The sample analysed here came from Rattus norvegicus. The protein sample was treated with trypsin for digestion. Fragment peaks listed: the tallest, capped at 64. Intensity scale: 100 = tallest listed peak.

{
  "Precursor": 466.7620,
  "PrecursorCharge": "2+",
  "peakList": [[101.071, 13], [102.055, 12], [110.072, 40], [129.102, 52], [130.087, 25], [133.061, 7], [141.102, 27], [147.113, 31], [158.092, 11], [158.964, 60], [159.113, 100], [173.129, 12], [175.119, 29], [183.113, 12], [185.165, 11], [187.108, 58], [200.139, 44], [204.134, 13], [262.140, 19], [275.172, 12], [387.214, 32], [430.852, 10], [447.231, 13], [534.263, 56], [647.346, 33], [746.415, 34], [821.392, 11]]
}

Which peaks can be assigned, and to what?
101.071: immonium Q, 158.092: y1-NH3, 159.113: a2, 175.119: y1, 187.108: b2, 447.231: y4, 534.263: y5, 647.346: y6, 746.415: y7

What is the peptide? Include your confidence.
SVVLSSGQR, 99%

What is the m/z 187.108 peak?
m/z 187.108 represents b2, namely the first 2 residues (SV), charge 1+.

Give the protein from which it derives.
Desmocollin 2 (Dsc2, D3ZJR7), residues 84 to 92.